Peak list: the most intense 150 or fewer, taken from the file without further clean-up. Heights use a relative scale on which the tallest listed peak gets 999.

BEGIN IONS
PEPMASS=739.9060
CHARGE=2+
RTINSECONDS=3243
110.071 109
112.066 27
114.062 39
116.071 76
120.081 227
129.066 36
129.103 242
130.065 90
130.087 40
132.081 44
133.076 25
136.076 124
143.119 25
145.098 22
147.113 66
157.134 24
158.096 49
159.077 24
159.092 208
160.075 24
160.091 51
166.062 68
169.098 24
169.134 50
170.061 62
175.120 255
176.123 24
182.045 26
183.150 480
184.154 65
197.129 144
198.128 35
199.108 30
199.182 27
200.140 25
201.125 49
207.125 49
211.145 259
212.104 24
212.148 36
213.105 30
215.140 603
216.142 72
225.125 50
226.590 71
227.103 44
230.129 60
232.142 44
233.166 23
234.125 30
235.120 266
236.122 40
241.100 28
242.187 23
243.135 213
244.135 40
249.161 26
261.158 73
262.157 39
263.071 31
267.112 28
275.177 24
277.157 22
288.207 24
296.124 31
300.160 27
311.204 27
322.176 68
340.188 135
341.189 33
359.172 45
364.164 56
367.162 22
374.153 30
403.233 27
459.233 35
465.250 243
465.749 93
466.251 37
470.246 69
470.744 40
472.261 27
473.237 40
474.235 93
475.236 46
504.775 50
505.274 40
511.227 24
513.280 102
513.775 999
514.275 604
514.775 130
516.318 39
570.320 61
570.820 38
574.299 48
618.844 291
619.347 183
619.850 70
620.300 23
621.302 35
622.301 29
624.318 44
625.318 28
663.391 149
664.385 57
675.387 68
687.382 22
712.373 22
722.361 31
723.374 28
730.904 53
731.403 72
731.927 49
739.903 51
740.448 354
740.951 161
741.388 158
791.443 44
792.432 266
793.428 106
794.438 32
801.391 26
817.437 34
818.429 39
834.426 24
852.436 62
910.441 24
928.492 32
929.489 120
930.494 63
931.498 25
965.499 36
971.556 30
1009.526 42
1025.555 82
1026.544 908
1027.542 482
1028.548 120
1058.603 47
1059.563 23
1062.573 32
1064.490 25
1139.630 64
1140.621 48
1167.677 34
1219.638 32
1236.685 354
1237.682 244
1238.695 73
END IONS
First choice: EIPLPHEFILN(deam)R (high)
Mass error: +3.1 ppm | Explained intensity: 67% | Backbone bonds with an ion: 10 of 11 | Precursor neutral mass: 1477.797 Da | Order not shown by the fragments: L10-N11
Annotated peaks: [(110.071, "imm(H)"), (120.081, "imm(F)"), (158.096, "y_1-NH3"), (175.120, "y_1"), (176.123, "y_1 isotope"), (183.150, "int. IP-CO"), (184.154, "int. IP-CO isotope"), (207.125, "int. PH-CO"), (211.145, "int. IP"), (212.148, "int. IP isotope"), (215.140, "a_2"), (216.142, "a_2 isotope"), (225.125, "b_2-H2O"), (235.120, "int. PH"), (236.122, "int. PH isotope"), (243.135, "b_2"), (267.112, "int. HE"), (322.176, "b_3-H2O"), (340.188, "b_3"), (341.189, "b_3 isotope"), (364.164, "int. PHE"), (403.233, "y_3"), (465.250, "y_7^2"), (465.749, "y_7^2 isotope"), (466.251, "y_7^2 2nd isotope"), (504.775, "y_8-H2O^2"), (505.274, "y_8-H2O^2 isotope"), (513.775, "y_8^2"), (514.275, "y_8^2 isotope"), (514.775, "y_8^2 2nd isotope"), (516.318, "y_4"), (570.320, "y_9^2"), (570.820, "y_9^2 isotope"), (574.299, "int. PLPHE"), (618.844, "y_10^2"), (619.347, "y_10^2 isotope"), (619.850, "y_10^2 2nd isotope"), (624.318, "int. PHEFI"), (625.318, "int. PHEFI isotope"), (663.391, "y_5"), (675.387, "y_11^2"), (687.382, "b_6"), (730.904, "precursor-H2O^2"), (731.403, "precursor-NH3^2"), (792.432, "y_6"), (793.428, "y_6 isotope"), (794.438, "y_6 2nd isotope"), (929.489, "y_7"), (930.494, "y_7 isotope"), (931.498, "y_7 2nd isotope"), (1009.526, "y_8-NH3"), (1026.544, "y_8"), (1027.542, "y_8 isotope"), (1028.548, "y_8 2nd isotope"), (1139.630, "y_9"), (1236.685, "y_10"), (1237.682, "y_10 isotope"), (1238.695, "y_10 2nd isotope")]

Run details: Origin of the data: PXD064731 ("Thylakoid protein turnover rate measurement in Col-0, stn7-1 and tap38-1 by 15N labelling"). The sample was prepared from Arabidopsis thaliana. Sample conditions: strain: Col-0; genotype: wild type; treatment: 15N metabolic labelling. Digestion was done with trypsin. For these measurements the instrument was Orbitrap Exploris 240 and fragmentation was done by HCD.